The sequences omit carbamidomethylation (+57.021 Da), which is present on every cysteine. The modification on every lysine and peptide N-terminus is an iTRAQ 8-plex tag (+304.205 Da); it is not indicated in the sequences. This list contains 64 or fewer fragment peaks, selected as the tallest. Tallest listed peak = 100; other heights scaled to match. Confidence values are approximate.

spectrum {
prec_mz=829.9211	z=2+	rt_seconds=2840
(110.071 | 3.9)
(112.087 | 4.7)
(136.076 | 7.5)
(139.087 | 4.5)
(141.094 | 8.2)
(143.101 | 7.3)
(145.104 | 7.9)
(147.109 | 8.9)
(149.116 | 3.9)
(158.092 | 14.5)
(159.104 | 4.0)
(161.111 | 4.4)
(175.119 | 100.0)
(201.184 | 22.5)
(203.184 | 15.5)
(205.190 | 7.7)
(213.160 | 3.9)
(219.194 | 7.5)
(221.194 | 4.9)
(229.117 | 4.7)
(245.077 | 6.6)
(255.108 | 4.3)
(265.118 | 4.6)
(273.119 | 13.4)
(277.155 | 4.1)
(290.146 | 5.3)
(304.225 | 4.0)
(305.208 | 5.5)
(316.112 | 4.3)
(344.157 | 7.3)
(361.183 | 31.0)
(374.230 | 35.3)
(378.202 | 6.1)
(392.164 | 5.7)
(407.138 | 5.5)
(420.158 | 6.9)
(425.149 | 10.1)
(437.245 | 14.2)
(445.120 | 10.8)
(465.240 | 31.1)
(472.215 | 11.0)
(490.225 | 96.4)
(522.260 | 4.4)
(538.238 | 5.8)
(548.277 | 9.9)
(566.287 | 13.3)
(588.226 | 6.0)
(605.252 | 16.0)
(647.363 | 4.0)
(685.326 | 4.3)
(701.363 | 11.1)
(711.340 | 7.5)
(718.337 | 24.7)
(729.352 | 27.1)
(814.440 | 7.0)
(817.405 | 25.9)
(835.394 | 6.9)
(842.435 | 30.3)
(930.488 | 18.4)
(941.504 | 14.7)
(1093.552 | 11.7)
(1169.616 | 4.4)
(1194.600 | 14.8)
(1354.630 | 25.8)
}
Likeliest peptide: CTYLVLDEADR
Confidence: confident
Modifications: only the fixed ones | Calculated monoisotopic mass: 1657.8288 Da | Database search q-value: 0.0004 | Protein match: RNA helicase (Ddx17, A6HSS3) | Location: 240-250 | Measured neutral mass: 1657.828 Da | Order not shown by the fragments: none
Assignments: immonium R-NH3 112.087, immonium Y 136.076, y1-NH3 158.092, y1 175.119, internal-LV 213.160, internal-LD 229.117, internal-DE 245.077, internal-TY 265.118, y2-NH3 273.119, internal-YL 277.155, y2 290.146, whole tag 305.208, internal-DEA 316.112, y3-NH3 344.157, y3 361.183, internal-TYL 378.202, a1 437.245, b1 465.240, y4-H2O 472.215, y4 490.225, b2-H2O 548.277, b2 566.287, y5-NH3 588.226, y5 605.252, a3 701.363, b3-H2O 711.340, y6 718.337, b3 729.352, a4 814.440, y7 817.405, b4 842.435, y8 930.488, b5 941.504, y9 1093.552, b7 1169.616, y10 1194.600

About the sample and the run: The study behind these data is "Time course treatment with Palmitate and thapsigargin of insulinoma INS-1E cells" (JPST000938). Biological source: Rattus rattus. Proteins digested, iTRAQ 8-plex labelled, pooled, fractionated by liquid chromatography (fractions each run separately), analysed by LC-MS/MS on LTQ Orbitrap Velos. Recorded for this sample: material: INS-1E insulinoma cells; strain: INS-1E. enzyme=trypsin. The instrument in this experiment was LTQ Orbitrap Velos; ions were fragmented by HCD.